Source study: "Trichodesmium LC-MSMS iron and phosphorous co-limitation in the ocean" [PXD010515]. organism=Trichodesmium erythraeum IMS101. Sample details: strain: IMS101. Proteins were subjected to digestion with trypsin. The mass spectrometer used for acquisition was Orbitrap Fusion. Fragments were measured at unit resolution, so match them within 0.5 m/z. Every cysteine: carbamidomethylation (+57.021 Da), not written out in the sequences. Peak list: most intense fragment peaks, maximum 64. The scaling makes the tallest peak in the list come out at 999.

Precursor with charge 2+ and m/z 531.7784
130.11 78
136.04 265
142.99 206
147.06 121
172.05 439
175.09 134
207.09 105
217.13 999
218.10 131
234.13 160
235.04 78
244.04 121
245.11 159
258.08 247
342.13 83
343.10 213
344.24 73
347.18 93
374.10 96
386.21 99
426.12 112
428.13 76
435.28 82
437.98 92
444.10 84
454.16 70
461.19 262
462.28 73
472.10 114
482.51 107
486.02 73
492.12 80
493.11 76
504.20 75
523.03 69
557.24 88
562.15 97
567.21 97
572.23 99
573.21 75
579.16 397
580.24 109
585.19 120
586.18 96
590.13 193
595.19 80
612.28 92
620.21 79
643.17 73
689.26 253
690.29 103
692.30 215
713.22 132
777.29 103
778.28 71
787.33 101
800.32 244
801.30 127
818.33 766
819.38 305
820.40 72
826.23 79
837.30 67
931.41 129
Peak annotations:
| m/z | ion |
|---|---|
| 147.06 | y1 +K |
| 234.13 | y2 +S |
| 347.18 | y3 +L |
| 461.19 | y4 +N |
| 590.13 | y5 +E |
| 689.26 | y6 +V |
| 818.33 | y7 +E |
| 931.41 | y8 +I |
| 245.11 | b2 +MI |
| 374.10 | b3 +E |
| 130.11 | y1-NH3 |
| 572.23 | y5-H2O |
| 800.32 | y7-H2O |
| 217.13 | a2 |
| 462.28 | y4 13C |
| 690.29 | y6 13C |
| 801.30 | y7-H2O 13C |
| 819.38 | y7 13C |
Assignment: MIEVENLSK, probability 99%
Modifications: none | Calculated monoisotopic mass: 1061.5427 Da | Matched intensity: 43% | Bonds covered: 8 of 8 | Order not fixed by the main ion series: none